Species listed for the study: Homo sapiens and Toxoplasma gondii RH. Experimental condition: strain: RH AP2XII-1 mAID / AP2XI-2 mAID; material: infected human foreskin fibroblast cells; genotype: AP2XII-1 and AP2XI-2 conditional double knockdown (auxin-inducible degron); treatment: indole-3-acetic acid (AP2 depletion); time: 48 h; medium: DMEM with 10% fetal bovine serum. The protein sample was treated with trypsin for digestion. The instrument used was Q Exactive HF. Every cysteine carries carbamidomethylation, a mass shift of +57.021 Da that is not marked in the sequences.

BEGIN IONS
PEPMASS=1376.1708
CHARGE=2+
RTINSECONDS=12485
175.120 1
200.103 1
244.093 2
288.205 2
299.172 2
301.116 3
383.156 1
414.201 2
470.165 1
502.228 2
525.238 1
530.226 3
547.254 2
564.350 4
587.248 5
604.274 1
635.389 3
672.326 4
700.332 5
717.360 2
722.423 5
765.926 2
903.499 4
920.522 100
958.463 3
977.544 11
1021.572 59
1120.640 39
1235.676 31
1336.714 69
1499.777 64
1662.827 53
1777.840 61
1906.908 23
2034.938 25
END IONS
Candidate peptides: {"GFVNEGIQEDYYTDVTPTSAYILR": "99%"}
Elemental formula: C124H183N29O42
Calculated monoisotopic mass: 2750.3075 Da
Precursor error: +7.1 ppm
Explained intensity: 81%
Bonds covered: 16 of 23
Protein's organism: Toxoplasma gondii
Observed mass: 2750.327 Da
Order taken from the database: G1-E5, E9-D10, P17-T18, Y21-I22
Peaks accounted for: 175.12 (y1) | 244.09 (int NE) | 288.21 (y2) | 299.17 (int GIQ) | 301.12 (int NEG) | 414.20 (int NEGI) | 530.23 (b5-17) | 547.25 (b5) | 564.35 (y4) | 587.25 (b6-17) | 604.27 (b6) | 635.39 (y5) | 700.33 (b7-17) | 717.36 (b7) | 722.42 (y6) | 903.50 (y8-17) | 920.52 (y8) | 1021.57 (y9) | 1120.64 (y10) | 1235.68 (y11) | 1336.71 (y12) | 1499.78 (y13) | 1662.83 (y14) | 1906.91 (y16)